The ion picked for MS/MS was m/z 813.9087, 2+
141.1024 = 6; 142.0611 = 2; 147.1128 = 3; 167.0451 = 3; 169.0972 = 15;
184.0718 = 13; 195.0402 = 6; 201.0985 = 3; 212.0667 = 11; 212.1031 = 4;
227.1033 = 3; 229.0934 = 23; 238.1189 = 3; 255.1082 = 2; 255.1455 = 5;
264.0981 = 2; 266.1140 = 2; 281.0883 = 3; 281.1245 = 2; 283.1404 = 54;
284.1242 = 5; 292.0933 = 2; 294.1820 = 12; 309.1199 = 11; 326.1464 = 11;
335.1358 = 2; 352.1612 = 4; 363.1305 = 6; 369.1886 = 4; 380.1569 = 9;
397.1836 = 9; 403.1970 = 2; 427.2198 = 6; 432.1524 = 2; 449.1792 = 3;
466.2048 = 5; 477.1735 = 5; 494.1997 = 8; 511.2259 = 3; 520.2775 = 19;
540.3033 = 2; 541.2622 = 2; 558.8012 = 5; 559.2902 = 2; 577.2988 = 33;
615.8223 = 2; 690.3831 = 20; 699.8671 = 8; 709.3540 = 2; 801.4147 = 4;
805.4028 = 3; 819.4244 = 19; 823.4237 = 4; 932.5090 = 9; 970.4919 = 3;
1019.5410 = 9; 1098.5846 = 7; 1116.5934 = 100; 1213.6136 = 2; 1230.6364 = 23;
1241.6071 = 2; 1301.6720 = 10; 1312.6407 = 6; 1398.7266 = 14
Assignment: NNPANPSIELGPEFK
Probability correct: 0.99
Mods: none; Theoretical neutral mass: 1625.8049 Da; Error: -1.3 ppm; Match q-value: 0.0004; Protein match: UTP--glucose-1-phosphate uridylyltransferase (BVRB_4g096640, A0A0J8BDJ4); Protein positions: 394-408
Matched peaks: 147.1128 = y1 +K, 294.1820 = y2 +F, 520.2775 = y4 +PE, 577.2988 = y5 +G, 690.3831 = y6 +L, 819.4244 = y7 +E, 932.5090 = y8 +I, 1019.5410 = y9 +S, 1116.5934 = y10 +P, 558.8012 = y10(2+), 1230.6364 = y11 +N, 615.8223 = y11(2+), 1301.6720 = y12 +A, 1398.7266 = y13 +P, 699.8671 = y13(2+), 229.0934 = b2 +NN, 326.1464 = b3 +P, 397.1836 = b4 +A, 511.2259 = b5 +N, 559.2902 = y5-H2O, 801.4147 = y7-H2O, 1098.5846 = y10-H2O, 1213.6136 = y11-NH3, 212.0667 = b2-NH3, 309.1199 = b3-NH3, 380.1569 = b4-NH3, 494.1997 = b5-NH3, 201.0985 = a2, 369.1886 = a4, 805.4028 = parent-NH3(2+), 141.1024 = int. PA-CO, 169.0972 = int. PA, 212.1031 = int. NP, 227.1033 = int. PE, 266.1140 = int. GPE-H2O, 283.1404 = int. NPA, 284.1242 = int. GPE, 427.2198 = int. PSIE, 540.3033 = int. PSIEL

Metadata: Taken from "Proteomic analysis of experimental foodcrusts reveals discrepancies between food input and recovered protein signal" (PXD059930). Salmon, beef fat and beetroot were mixed in 20% steps (21 mixtures), cooked repeatedly in ceramic vessels and the charred foodcrust was sampled after the 1st, 5th and 9th cooking and after 52 days of burial. Proteomics tested how well the recovered proteins reflect the food input. This deposit holds a few food reference runs and a foodcrust run. Digested with trypsin. The mass spectrometer used was Orbitrap Fusion, with HCD as the fragmentation method.